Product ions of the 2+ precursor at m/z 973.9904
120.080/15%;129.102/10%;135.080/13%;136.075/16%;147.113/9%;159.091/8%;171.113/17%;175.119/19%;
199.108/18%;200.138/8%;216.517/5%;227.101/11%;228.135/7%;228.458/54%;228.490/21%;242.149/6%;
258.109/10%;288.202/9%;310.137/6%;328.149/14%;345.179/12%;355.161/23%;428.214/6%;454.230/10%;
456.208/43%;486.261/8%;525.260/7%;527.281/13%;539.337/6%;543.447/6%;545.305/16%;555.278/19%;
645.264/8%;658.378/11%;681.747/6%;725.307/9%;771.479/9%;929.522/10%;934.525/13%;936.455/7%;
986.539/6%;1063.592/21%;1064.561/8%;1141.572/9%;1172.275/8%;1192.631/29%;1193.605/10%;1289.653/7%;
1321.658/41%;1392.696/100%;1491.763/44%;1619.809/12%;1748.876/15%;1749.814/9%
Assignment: TPEQVAEEEYLLQELR
Chance of being right: 99%
Formula: C85H135N21O31 | Monoisotopic mass: 1945.9633 Da | Cleavages seen: 13 of 15 | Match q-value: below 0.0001 | Organism: Homo sapiens | Order taken from the database: T1-P2, Q13-E14
Annotation: 175.119 y1, 288.202 y2, 545.305 y4, 658.378 y5, 771.479 y6, 934.525 y7, 1063.592 y8, 1192.631 y9, 1321.658 y10, 1392.696 y11, 1491.763 y12, 1619.809 y13, 1748.876 y14, 199.108 b2, 328.149 b3, 456.208 b4, 555.278 b5, 310.137 b3-H2O, 171.113 a2, 428.214 a4, 527.281 a5, 200.138 int. QV-CO, 227.101 int. PE, 228.135 int. QV, 242.149 int. LQ, 258.109 int. EQ, 355.161 int. PEQ, 454.230 int. PEQV, 136.075 Imm-Y

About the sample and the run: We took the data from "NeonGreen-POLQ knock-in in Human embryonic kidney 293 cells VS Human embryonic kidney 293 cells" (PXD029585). Sample origin: Homo sapiens. Experimental condition: strain: HEK-293T; material: nuclear extract; extract: mNeonGreen-Trap immunoprecipitation. Proteins were proteolysed with trypsin. Acquisition: HCD on Orbitrap Exploris 480.